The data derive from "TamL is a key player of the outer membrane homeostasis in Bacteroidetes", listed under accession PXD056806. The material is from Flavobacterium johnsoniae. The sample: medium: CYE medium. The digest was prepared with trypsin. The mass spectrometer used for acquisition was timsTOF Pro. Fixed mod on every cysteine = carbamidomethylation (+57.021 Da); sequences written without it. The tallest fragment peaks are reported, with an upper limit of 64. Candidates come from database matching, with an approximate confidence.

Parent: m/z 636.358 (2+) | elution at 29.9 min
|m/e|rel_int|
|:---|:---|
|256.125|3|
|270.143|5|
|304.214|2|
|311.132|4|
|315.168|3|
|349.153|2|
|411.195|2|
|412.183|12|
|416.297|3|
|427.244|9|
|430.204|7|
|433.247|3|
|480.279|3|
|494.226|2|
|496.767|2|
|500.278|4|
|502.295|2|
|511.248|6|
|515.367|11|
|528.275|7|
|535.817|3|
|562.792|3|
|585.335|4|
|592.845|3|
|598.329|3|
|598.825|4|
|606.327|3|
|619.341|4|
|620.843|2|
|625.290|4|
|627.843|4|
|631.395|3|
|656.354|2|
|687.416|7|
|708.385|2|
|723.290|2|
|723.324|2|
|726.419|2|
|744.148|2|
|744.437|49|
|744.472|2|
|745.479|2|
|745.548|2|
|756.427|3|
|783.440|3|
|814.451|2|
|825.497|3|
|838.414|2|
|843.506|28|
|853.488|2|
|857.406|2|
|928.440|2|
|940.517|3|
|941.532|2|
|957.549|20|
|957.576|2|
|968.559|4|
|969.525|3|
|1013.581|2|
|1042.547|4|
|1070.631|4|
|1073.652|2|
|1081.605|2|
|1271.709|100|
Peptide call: SNINVGGDVIKR 0.99
PTMs: none | Elemental formula: C53H94N18O18 | Calculated monoisotopic mass: 1270.6993 Da | Share of listed intensity explained: 68% | Cleavages seen: 8 of 11 | Protein: Cobalt-zinc-cadmium resistance protein CzcA (SAMN05444388_10749, A0A1M5QJB6) | Location: 211-222 | Protein's organism: Flavobacterium johnsoniae
Peaks accounted for: b(3) 315.168; b(4)-18 411.195; b(4)-17 412.183; y(3) 416.297; b(5)-17 511.248; y(4) 515.367; b(5) 528.275; y(10)^2+ 535.817; y(11)^2+ 592.845; b(7)-17 625.290; parent-17^2+ 627.843; y(6) 687.416; y(7)-18 726.419; y(7) 744.437; y(8)-18 825.497; b(9)-18 838.414; y(8) 843.506; y(9)-17 940.517; y(9) 957.549; y(10) 1070.631; parent 1271.709